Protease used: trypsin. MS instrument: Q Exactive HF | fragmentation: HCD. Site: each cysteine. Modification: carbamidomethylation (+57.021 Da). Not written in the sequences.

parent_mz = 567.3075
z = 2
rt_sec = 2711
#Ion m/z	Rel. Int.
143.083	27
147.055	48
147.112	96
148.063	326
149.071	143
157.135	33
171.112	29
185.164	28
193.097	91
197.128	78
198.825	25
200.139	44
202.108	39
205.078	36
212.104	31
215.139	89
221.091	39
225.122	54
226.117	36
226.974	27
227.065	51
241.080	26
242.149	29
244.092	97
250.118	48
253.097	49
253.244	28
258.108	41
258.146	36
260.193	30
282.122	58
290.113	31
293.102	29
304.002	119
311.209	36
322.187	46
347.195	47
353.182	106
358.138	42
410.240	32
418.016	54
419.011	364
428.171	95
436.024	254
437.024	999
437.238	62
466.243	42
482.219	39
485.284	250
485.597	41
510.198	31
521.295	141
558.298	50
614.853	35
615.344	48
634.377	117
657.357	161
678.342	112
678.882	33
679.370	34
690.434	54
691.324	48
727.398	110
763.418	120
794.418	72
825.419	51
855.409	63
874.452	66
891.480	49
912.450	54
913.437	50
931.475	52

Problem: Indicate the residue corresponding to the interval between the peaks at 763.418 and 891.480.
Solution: Peak-to-peak difference 128.062; matches glutamine (Q), residue mass 128.059.

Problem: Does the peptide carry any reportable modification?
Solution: None.

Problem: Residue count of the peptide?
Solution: The peptide is 10 residues long.

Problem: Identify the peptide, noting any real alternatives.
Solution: ELQELSSSIK
Conf.: 99%
Not ruled out: none

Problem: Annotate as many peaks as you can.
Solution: y1 (147.11), a2 (215.14), b2-H2O (225.12), y2 (260.19), b3-H2O (353.18), y8-H2O++ (437.24), b4-H2O (482.22), y5 (521.30), parent-H2O++ (558.30), y6 (634.38), y7 (763.42), y8-NH3 (874.45), y8 (891.48)